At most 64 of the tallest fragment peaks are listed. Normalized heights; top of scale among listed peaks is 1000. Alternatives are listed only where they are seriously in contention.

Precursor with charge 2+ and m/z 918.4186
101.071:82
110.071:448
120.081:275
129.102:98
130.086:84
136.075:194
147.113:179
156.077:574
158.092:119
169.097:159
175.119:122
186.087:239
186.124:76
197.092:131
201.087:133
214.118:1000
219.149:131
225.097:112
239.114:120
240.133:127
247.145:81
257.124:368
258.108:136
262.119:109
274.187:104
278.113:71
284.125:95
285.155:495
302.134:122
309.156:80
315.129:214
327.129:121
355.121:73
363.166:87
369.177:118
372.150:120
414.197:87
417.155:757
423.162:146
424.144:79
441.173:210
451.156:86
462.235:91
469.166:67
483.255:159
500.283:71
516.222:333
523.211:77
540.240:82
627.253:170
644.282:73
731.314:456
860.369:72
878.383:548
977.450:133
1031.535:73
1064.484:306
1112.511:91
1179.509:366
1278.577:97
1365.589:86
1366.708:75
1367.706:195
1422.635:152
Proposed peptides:
  VNAEGSVDSVFSQVC[+57.0215]TH (high)
Modified residues: carbamidomethylation on C15
Formula: C76H118N22O29S
Calculated monoisotopic mass: 1834.8156 Da
Precursor mass error: +3.8 ppm
Explained intensity: 73%
Protein match: Adenylate kinase isoenzyme 1 (AK1, P00568)
Location: 173-189
Organism: Homo sapiens
Precursor neutral mass: 1834.823 Da
Ions assigned: 101.07 (Imm-Q) | 110.07 (Imm-H) | 120.08 (Imm-F) | 156.08 (y1) | 158.09 (int NA-CO) | 186.09 (int NA) | 186.12 (a2) | 197.09 (b2-NH3) | 201.09 (int AE) | 214.12 (b2) | 219.15 (int VF-CO) | 239.11 (y2-H2O) | 247.15 (int VF) | 257.12 (y2) | 258.11 (int AEG) | 284.13 (int SVD-H2O) | 285.16 (b3) | 302.13 (int SVD) | 315.13 (int NAE) | 363.17 (int FSQ) | 372.15 (int NAEG) | 414.20 (b4) | 417.16 (y3) | 462.24 (int VFSQ) | 516.22 (y4) | 540.24 (b6-H2O) | 627.25 (y5-NH3) | 644.28 (y5) | 731.31 (y6) | 860.37 (y7-H2O) | 878.38 (y7) | 977.45 (y8) | 1064.48 (y9) | 1179.51 (y10) | 1278.58 (y11) | 1422.64 (y13)

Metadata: Source species: Homo sapiens. Recorded for this sample: clinical group: histologically normal; time: adult; material: heart; extract: basic reversed-phase peptide fractionation; method: basic reversed-phase fractionation, LTQ Orbitrap Velos; fraction: 05. Note that fragmentation was by HCD.